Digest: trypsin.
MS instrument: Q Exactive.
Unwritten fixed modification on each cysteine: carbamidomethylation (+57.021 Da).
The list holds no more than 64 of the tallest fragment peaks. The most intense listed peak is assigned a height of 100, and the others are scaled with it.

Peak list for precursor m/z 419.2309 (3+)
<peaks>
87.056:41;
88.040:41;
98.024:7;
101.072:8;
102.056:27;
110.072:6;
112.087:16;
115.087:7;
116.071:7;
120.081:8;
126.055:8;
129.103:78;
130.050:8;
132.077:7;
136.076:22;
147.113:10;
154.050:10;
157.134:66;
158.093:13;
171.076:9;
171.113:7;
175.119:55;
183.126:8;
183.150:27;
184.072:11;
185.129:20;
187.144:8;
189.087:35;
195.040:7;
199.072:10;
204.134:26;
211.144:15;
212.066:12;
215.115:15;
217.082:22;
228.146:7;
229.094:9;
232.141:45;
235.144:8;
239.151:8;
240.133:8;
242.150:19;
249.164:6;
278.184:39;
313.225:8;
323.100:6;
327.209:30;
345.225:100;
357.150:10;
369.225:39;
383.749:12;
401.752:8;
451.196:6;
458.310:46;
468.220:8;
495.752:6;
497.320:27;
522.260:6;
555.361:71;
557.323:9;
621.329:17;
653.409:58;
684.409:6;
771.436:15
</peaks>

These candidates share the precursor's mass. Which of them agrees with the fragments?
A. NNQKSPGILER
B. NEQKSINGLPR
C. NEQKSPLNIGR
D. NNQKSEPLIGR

Answer D: NNQKSEPLIGR. Match counts for b and y ions: 5 for A, 1 for B, 3 for C and 10 for D.

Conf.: 0.99
Matched peaks: a1 (87.056), imm. Q (101.072), imm. E (102.056), imm. R-NH3 (112.087), y1-NH3 (158.093), y1 (175.119), b2-NH3 (212.066), y2-NH3 (215.115), b2 (229.094), y2 (232.141), y5++ (278.184), y3 (345.225), b3 (357.150), y4 (458.310), b4-NH3 (468.220), y5 (555.361), y6 (684.409), y7 (771.436)